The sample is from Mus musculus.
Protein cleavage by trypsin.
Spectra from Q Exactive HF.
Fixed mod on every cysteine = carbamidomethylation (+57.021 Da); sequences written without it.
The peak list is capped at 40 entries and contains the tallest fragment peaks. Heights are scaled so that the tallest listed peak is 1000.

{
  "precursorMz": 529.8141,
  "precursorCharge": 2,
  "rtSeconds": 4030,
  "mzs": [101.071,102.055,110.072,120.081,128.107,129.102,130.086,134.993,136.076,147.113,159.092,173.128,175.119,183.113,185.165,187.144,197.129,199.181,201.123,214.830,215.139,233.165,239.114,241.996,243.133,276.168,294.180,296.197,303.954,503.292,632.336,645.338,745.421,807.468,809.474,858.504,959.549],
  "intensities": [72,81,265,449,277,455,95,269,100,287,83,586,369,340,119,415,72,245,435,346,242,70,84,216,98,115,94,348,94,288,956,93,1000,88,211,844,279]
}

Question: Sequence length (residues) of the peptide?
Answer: The peptide is 9 residues long.

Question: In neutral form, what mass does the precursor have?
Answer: The calculation (m/z − 1.00728) × 2 returns 1057.614 Da.

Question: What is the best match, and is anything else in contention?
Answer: VTLLENLTR
Conf.: near certain, 99%

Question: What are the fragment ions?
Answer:
m/z 175.12: y1
m/z 276.17: y2
m/z 503.29: y4
m/z 632.34: y5
m/z 745.42: y6
m/z 858.50: y7
m/z 959.55: y8
m/z 201.12: b2
m/z 183.11: b2-H2O
m/z 296.20: b3-H2O
m/z 173.13: a2
m/z 187.14: int TL-CO
m/z 197.13: int TL-H2O
m/z 215.14: int TL
m/z 243.13: int LE
m/z 102.06: E immonium

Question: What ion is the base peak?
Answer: At m/z 745.421 the ion is y6, which denotes the last 6 residues (LENLTR), charge 1+.

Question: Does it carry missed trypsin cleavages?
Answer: There are none.